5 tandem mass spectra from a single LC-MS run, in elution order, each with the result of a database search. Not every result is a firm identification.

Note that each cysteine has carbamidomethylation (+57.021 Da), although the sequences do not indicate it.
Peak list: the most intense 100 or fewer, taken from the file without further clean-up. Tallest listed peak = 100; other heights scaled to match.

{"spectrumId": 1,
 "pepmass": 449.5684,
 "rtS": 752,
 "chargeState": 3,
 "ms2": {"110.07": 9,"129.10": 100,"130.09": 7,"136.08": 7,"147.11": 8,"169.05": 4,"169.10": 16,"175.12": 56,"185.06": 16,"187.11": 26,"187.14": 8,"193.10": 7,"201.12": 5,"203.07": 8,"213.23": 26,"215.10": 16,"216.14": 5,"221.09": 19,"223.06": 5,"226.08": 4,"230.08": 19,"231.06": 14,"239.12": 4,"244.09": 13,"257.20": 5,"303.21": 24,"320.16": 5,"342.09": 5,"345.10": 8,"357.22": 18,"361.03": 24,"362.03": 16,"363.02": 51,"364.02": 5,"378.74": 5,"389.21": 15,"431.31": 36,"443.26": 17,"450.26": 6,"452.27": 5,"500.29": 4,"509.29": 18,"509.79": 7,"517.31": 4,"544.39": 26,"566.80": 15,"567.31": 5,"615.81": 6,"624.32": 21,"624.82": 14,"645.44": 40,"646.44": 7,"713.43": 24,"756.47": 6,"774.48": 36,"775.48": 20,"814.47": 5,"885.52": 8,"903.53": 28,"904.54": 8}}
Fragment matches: 175.12 [y1] | 303.21 [y2] | 431.31 [y3] | 544.39 [y4] | 645.44 [y5] | 774.48 [y6] | 903.53 [y7] | 452.27 [y7²⁺] | 509.29 [y8²⁺] | 566.80 [y9²⁺] | 624.32 [y10²⁺] | 215.10 [b2] | 756.47 [y6-H2O] | 378.74 [y6-H2O²⁺] | 885.52 [y7-H2O] | 443.26 [y7-H2O²⁺] | 500.29 [y8-H2O²⁺] | 615.81 [y10-NH3²⁺] | 187.11 [a2] | 203.07 [internal-DD-CO] | 226.08 [internal-NE-H2O] | 230.08 [internal-DN] | 231.06 [internal-DD] | 244.09 [internal-NE] | 257.20 [internal-KK] | 345.10 [internal-DDN] | 509.79 [y8²⁺+i] | 624.82 [y10²⁺+i] | 646.44 [y5+i] | 775.48 [y6+i] | 904.54 [y7+i]
Proposed sequence: VDDNEQ[+0.9840]TIKKR 99%
Molecular formula: C55H95N17O22; Share of listed intensity explained: 55%; Species: Dreissena polymorpha; Residues the ladder does not order: none

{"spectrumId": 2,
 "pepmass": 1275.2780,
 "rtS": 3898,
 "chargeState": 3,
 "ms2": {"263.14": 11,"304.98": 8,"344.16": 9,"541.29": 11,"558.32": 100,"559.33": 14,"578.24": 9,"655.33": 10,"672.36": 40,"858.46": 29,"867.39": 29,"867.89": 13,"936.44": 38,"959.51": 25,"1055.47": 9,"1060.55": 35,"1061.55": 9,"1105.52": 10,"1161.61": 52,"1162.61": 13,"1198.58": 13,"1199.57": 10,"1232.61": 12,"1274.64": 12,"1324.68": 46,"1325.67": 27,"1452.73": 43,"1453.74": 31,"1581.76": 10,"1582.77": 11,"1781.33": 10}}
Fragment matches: 558.32 [y5] | 672.36 [y6] | 858.46 [y8] | 959.51 [y9] | 1060.55 [y10] | 1161.61 [y11] | 1324.68 [y12] | 1452.73 [y14] | 1581.76 [y15] | 263.14 [b2] | 1198.58 [b10] | 541.29 [y5-NH3] | 655.33 [y6-NH3] | 1105.52 [y23-H2O²⁺] | 578.24 [internal-PTYTD] | 559.33 [y5+i] | 1061.55 [y10+i] | 1162.61 [y11+i] | 1199.57 [b10+i] | 1453.74 [y14+i] | 1582.77 [y15+i]
Proposed sequence: YVPTYTDTTRPAQTGGGGGDVFEGAYTTTSVNPNLSK via the M+1 peak 85%; or other 15%
Molecular formula: C166H252N44O60; Share of listed intensity explained: 76%; Species: Dreissena polymorpha; Residues the ladder does not order: Y1-V2, P3-R10, P11-F22, G24-A25, S30-V31, P33-K37

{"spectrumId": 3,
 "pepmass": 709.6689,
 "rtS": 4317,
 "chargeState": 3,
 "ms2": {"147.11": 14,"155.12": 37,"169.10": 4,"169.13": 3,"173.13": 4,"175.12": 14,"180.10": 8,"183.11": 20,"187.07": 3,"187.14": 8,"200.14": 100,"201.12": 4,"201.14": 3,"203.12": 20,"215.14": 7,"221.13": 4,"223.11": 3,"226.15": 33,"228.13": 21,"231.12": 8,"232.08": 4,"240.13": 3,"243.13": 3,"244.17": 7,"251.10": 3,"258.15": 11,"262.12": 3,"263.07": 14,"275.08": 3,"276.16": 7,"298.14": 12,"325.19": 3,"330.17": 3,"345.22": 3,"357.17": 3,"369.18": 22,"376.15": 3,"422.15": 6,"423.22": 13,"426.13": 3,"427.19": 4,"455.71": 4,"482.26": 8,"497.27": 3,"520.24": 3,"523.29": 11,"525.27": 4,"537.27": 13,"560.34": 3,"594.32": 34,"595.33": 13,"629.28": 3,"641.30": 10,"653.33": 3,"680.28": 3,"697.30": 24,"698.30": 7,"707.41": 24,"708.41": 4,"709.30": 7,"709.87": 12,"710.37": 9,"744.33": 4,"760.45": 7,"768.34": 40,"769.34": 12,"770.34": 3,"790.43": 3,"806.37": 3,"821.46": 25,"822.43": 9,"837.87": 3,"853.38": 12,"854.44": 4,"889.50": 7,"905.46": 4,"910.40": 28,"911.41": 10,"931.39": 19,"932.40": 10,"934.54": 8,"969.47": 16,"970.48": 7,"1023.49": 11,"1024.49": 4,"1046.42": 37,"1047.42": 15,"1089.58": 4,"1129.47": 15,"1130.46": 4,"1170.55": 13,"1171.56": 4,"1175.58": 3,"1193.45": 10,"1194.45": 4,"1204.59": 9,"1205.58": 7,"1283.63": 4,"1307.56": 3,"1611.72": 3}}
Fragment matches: 147.11 [y1] | 276.16 [y2] | 423.22 [y3] | 537.27 [y4] | 697.30 [y5] | 768.34 [y6] | 931.39 [y7] | 1046.42 [y8] | 1193.45 [y9] | 228.13 [b2] | 821.46 [b8] | 934.54 [b9] | 258.15 [y2-H2O] | 520.24 [y4-NH3] | 376.15 [y6-NH3²⁺] | 1129.47 [y9-CH4SO] | 200.14 [a2] | 422.15 [internal-CNF] | 426.13 [internal-M[+15.9949]DY] | 201.14 [a2+i] | 698.30 [y5+i] | 769.34 [y6+i] | 770.34 [y6+2i] | 932.40 [y7+i] | 1047.42 [y8+i] | 1130.46 [y9-CH4SO+i] | 1194.45 [y9+i]
Proposed sequence: NLTKPVD[-18.0106]ALM[+15.9949]DYACNFEK 35%; or NLT[-18.0106]KPVDALM[+15.9949]DYACNFEK 30%; or other 35%

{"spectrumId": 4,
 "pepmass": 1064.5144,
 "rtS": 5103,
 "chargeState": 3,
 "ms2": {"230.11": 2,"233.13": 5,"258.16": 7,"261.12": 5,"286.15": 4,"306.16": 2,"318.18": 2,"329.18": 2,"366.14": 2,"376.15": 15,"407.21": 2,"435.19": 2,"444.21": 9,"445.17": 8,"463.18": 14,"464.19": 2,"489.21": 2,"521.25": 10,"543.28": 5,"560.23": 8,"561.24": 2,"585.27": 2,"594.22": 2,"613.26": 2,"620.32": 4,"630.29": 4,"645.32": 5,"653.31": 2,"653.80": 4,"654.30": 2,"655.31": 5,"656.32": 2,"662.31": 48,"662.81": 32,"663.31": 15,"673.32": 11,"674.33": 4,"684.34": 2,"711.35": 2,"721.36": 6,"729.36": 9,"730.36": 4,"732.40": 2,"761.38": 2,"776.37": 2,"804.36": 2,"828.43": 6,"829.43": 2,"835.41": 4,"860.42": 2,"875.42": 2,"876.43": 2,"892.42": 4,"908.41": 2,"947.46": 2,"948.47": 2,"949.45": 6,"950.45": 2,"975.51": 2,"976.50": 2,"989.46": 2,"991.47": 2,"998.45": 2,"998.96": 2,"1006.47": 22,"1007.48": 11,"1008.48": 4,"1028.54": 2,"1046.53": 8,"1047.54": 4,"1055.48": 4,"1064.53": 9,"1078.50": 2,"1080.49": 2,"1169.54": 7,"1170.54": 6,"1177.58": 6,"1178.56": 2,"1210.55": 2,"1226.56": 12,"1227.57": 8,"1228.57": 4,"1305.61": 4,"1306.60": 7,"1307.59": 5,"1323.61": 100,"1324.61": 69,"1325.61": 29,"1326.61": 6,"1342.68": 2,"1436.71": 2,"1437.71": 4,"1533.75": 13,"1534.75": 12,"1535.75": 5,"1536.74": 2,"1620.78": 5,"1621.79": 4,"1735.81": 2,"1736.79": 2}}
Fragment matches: 306.16 [y2] | 407.21 [y3] | 521.25 [y4] | 620.32 [y5] | 721.36 [y6] | 835.41 [y7] | 949.45 [y8] | 1006.47 [y9] | 1169.54 [y10] | 585.27 [y10²⁺] | 1226.56 [y11] | 1323.61 [y12] | 662.31 [y12²⁺] | 1436.71 [y13] | 1533.75 [y14] | 1620.78 [y15] | 1735.81 [y16] | 998.45 [y18²⁺] | 286.15 [b2] | 630.29 [b5] | 729.36 [b6] | 828.43 [b7] | 1046.53 [b9] | 989.46 [y9-NH3] | 1305.61 [y12-H2O] | 1306.60 [y12-NH3] | 653.31 [y12-H2O²⁺] | 653.80 [y12-NH3²⁺] | 613.26 [b5-NH3] | 711.35 [b6-H2O] | 258.16 [a2] | 230.11 [internal-TQ] | 233.13 [internal-PY-CO] | 261.12 [internal-PY] | 318.18 [internal-VFA] | 329.18 [internal-TQV] | 376.15 [internal-PYD] | 444.21 [internal-VDTQ] | 463.18 [internal-PYDS] | 489.21 [internal-PGYGN] | 464.19 [internal-PYDS+i] | 662.81 [y12²⁺+i] | 663.31 [y12²⁺+2i] | 730.36 [b6+i] | 829.43 [b7+i] | 950.45 [y8+i] | 998.96 [y18²⁺+i] | 1007.48 [y9+i] | 1008.48 [y9+2i] | 1047.54 [b9+i] | 1170.54 [y10+i] | 1227.57 [y11+i] | 1228.57 [y11+2i] | 1324.61 [y12+i] | 1325.61 [y12+2i] | 1326.61 [y12+3i] | 1437.71 [y13+i] | 1534.75 [y14+i] | 1535.75 [y14+2i] | 1621.79 [y15+i]
Proposed sequence: WVDTQVVFAM[+15.9949]PYDSPIPGYGNNTVNTMR via the M+3 peak 85%; or other 15%
Molecular formula: C142H210N36O44S2; Share of listed intensity explained: 83%; Residues the ladder does not order: W1-V2, D3-Q5, F8-A9, P11-Y12, M27-R28

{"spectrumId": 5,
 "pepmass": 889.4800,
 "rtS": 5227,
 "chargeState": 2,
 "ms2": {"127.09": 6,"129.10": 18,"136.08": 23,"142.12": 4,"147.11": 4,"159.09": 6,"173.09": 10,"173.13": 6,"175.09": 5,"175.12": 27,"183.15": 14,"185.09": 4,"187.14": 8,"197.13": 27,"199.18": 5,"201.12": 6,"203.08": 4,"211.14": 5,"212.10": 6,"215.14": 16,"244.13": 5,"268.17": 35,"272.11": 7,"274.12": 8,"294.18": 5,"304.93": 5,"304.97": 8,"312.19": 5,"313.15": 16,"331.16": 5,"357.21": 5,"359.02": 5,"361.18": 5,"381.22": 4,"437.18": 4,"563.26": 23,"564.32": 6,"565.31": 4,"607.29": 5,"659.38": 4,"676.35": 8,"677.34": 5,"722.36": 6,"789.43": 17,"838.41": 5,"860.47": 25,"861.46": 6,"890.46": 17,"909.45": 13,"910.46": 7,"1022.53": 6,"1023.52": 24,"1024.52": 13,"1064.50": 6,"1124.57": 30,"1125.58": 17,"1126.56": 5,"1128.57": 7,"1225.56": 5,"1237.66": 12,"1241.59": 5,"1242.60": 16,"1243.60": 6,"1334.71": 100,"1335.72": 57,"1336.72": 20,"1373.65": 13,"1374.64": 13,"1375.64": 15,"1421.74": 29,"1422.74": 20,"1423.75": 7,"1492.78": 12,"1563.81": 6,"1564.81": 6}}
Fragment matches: 175.12 [y1] | 361.18 [y3] | 563.26 [y5] | 676.35 [y6] | 789.43 [y7] | 860.47 [y8] | 1023.52 [y9] | 1124.57 [y10] | 1237.66 [y11] | 1334.71 [y12] | 1421.74 [y13] | 1492.78 [y14] | 1563.81 [y15] | 215.14 [b2] | 357.21 [b4] | 197.13 [b2-H2O] | 268.17 [b3-H2O] | 187.14 [a2] | 173.09 [internal-TA] | 175.09 [internal-AM-CO] | 183.15 [internal-PL-CO] | 185.09 [internal-SP] | 203.08 [internal-AM] | 211.14 [internal-PL] | 244.13 [internal-TAA] | 294.18 [internal-PLT-H2O] | 312.19 [internal-PLT] | 331.16 [internal-TAAS] | 659.38 [internal-PLTYAL] | 136.08 [immonium Y] | 1024.52 [y9+i] | 1125.58 [y10+i] | 1335.72 [y12+i] | 1336.72 [y12+2i] | 1422.74 [y13+i] | 1423.75 [y13+2i] | 1564.81 [y15+i]
Proposed sequence: ITAASPLTYALIAMGER 75%; or other 25%

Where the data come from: The sample analysed here came from Dreissena polymorpha. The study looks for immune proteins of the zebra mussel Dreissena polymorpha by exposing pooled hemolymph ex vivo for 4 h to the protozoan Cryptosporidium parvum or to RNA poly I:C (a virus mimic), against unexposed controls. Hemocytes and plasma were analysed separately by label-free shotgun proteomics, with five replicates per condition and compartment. Cleaved with trypsin. MS/MS acquired on Q Exactive HF.